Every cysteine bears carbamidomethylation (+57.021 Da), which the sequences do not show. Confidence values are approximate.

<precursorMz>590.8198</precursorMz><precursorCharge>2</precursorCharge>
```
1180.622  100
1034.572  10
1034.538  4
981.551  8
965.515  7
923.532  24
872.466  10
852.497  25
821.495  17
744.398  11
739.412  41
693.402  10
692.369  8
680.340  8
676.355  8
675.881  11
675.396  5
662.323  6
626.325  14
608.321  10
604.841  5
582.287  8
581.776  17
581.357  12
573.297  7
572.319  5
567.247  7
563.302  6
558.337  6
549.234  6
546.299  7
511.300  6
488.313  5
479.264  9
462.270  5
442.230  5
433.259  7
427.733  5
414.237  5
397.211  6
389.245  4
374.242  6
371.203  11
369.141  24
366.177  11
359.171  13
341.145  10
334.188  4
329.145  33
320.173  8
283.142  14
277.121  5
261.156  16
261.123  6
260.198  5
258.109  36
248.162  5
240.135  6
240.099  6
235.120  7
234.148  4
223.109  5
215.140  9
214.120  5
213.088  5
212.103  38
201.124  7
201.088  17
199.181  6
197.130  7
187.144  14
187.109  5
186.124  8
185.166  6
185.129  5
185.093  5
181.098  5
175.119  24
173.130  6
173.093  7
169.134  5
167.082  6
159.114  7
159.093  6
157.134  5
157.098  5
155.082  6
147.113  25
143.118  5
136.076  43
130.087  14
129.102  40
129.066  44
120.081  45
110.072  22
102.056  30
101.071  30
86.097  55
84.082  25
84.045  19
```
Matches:
- GAEAILS[Formyl]HLNK (prob. 90%)
Mods: formylation on S7 | Formula: C51H85N15O17 | Theoretical neutral mass: 1179.6248 Da | Precursor mass error: +0.2 ppm | Backbone bonds with an ion: 9 of 10 | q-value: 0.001 | Protein: Dihydroxyacetone kinase (SMACR_02626, A0A8S9A4M4) | Protein positions: 453-463 | Neutral mass: 1179.625 Da
Peak annotations: 84.05 [immonium E-18], 84.08 [immonium K-17], 86.10 [immonium L/I], 101.07 [a2], 102.06 [immonium E], 110.07 [immonium H], 129.07 [b2], 129.10 [y1-18], 130.09 [y1-17], 147.11 [y1], 240.10 [b3-18], 258.11 [b3], 261.16 [y2], 329.15 [b4], 366.18 [int(LS[Formyl]H)], 374.24 [y3], 414.24 [a5], 442.23 [b5], 462.27 [y8^2], 479.26 [int(ILS[Formyl]H)], 511.30 [y4], 608.32 [y5-18], 626.33 [y5], 739.41 [y6], 852.50 [y7], 923.53 [y8], 1034.54 [b10], 1034.57 [y9-18]

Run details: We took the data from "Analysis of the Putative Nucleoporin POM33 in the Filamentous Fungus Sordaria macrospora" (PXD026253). The sample analysed here came from Sordaria macrospora. Digest: trypsin. MS/MS acquired on Q Exactive HF. Multiply charged fragments may be listed at their singly charged m/z, since the data were charge-deconvoluted.